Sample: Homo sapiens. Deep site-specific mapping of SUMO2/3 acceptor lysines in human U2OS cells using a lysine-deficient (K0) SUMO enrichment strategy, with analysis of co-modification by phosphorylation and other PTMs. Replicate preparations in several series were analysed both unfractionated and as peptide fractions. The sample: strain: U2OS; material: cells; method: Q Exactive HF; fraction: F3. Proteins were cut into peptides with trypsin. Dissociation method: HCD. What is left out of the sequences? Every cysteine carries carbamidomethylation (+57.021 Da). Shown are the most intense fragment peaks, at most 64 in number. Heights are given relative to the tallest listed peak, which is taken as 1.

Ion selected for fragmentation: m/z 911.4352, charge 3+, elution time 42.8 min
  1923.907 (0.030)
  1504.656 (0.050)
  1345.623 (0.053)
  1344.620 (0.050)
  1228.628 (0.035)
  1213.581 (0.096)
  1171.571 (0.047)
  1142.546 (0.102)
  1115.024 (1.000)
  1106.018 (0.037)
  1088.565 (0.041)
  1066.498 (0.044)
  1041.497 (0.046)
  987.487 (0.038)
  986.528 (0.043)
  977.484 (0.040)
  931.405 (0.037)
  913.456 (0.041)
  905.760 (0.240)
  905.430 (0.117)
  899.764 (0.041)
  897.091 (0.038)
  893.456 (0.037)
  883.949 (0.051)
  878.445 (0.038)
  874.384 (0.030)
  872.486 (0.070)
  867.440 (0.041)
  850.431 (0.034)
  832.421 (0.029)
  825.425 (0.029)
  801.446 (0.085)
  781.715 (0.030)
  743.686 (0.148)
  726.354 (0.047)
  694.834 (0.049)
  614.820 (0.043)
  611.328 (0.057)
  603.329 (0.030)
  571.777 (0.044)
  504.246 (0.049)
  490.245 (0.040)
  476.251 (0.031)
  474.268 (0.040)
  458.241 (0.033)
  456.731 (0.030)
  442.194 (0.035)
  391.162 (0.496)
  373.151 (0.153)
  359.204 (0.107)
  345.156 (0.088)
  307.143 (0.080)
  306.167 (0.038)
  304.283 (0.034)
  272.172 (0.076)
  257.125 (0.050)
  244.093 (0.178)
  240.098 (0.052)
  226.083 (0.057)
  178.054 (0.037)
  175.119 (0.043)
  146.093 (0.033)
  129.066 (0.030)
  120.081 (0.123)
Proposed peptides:
1. SREITTLANNQCMATESVDHELGR, probability 99%
Mods: only the fixed ones
Calculated mass: 2731.2654 Da
Error: +6.7 ppm
From protein: Histone-lysine N-methyltransferase EHMT1 (EHMT1, Q9H9B1)
Location: 529-552
Protein's organism: Homo sapiens
Neutral mass: 2731.284 Da
Order not shown by the fragments: S1-L7, N10-Q11, E21-G23
Ions assigned:
175.119 → y1
306.167 → y5++
456.731 → y8++
474.268 → y4
571.777 → y10++
611.328 → y5
614.820 → b11++
694.834 → b12++
726.354 → y6
801.446 → b7
825.425 → y7
872.486 → b8
905.430 → p-H2O+++
905.760 → p-NH3+++
986.528 → b9
1041.497 → y9
1142.546 → y10
1213.581 → y11
1228.628 → b11
1344.620 → y12
1345.623 → y12 13C
1504.656 → y13